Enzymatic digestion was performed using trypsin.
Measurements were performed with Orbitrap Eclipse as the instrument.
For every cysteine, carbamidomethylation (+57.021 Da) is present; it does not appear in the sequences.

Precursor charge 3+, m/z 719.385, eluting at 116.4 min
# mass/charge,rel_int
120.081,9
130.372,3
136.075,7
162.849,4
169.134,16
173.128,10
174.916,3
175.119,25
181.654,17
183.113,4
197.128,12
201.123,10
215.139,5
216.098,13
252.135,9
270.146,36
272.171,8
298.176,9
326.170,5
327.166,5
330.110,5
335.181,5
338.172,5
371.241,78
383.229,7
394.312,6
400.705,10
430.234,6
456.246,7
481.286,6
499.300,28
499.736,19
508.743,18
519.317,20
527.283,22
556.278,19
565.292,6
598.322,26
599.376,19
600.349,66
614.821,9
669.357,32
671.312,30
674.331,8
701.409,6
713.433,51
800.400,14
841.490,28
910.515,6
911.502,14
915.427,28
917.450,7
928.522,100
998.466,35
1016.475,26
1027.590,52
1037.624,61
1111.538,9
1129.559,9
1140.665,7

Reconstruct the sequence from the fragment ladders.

The neutral mass calculated from the precursor m/z 719.385 and charge 3+ is 2155.133 Da.

We read the y series from the C-terminus, starting from water plus a proton (19.018):
y1 175.119: +156.101 = R
y3 371.241: +196.122 = a gap consistent with P + V
y4 499.300: +128.059 = Q
y5 600.349: +101.049 = T
y6 713.433: +113.084 = L/I
y7 841.490: +128.057 = Q
y8 928.522: +87.032 = S
y9 1027.590: +99.068 = V
Step from the final y ion to the whole peptide (MH+): 1128.55 = an unread stretch

The b-ion series, read from the N-terminus, with a start of 1.007 (one proton):
b2 197.128: +196.121 = a gap consistent with P + V
b3 298.176: +101.048 = T
b5 456.246: +158.070 = a gap consistent with A + S, or G + T
b6 527.283: +71.037 = A
b7 598.322: +71.039 = A
b8 669.357: +71.035 = A
b9 800.400: +131.043 = M
b10 915.427: +115.027 = D
b11 1016.475: +101.048 = T
b12 1129.559: +113.084 = L/I

The steps fix <196.121>T<158.070>AAAMDTLVSQLTQ<196.122>R, where a mass stands for residues that they leave open. Any L could be I.

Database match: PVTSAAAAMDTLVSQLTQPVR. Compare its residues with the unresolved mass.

- PV: calculated 196.121, observed 196.121
- SA: calculated 158.069, observed 158.070
- PV: calculated 196.121, observed 196.122
Its calculated mass is 2155.131 Da, and the precursor gives 2155.133.

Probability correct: 0.99
Peak identities:
ion	m/z
a2	169.13
internal VT-CO	173.13
y1	175.12
internal VT-H2O	183.11
b2	197.13
internal VT	201.12
internal TL	215.14
internal SQ	216.10
b3	298.18
internal TQP	327.17
y3	371.24
b5	456.25
y4-H2O	481.29
y4	499.30
b6	527.28
b7	598.32
y5	600.35
b8	669.36
y6	713.43
b9	800.40
y7	841.49
y8-H2O	910.52
y8-NH3	911.50
b10	915.43
y8	928.52
b11-H2O	998.47
b11	1016.48
y9	1027.59
b12-H2O	1111.54
b12	1129.56